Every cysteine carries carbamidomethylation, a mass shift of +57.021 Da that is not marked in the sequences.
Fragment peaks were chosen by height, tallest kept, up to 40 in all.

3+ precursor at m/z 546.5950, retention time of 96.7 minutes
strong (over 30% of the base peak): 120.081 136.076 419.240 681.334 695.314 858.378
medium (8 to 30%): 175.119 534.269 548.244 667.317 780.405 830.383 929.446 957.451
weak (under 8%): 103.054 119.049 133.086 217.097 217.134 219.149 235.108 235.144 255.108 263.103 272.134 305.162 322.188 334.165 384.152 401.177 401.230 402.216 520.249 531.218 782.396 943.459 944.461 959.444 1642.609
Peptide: DREFFYVFDPFR
Chance of being right: 99%
Could also be: n/a
Modified residues: none
Molecular formula: C80H104N18O20
Intensity explained: 94%
Bond coverage: 10 of 11
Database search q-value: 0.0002
Source protein: MIP05510p (CG12973, Q9VP43)
Location: 661-672
Organism: Drosophila melanogaster
Precursor neutral mass: 1636.763 Da
Explained peaks: y_3 at 419.240, immonium Y at 136.076, b_6 at 858.378, immonium F at 120.081, b_5 at 695.314, y_5 at 681.334, a_6 at 830.383, a_5 at 667.317, y_1 at 175.119, y_4 at 534.269, y_6 at 780.405, b_4 at 548.244, a_7 at 929.446, b_7 at 957.451, y_3-NH3 at 402.216, internal FD at 263.103, y_2-NH3 at 305.162, internal FD-CO at 235.108, y_2 at 322.188, a_4 at 520.249, b_2 at 272.134, b_3-NH3 at 384.152, b_3 at 401.177, b_4-NH3 at 531.218, y_7 at 943.459, y_3-H2O at 401.230, b_2-NH3 at 255.108

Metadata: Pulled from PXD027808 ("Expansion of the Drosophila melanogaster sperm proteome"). The sample analysed here came from Drosophila melanogaster. Conditions of this sample: strain: w1118; material: sperm from seminal vesicles; time: 7 days old; medium: cornmeal medium. Protease used: trypsin. Instrument used: Q Exactive.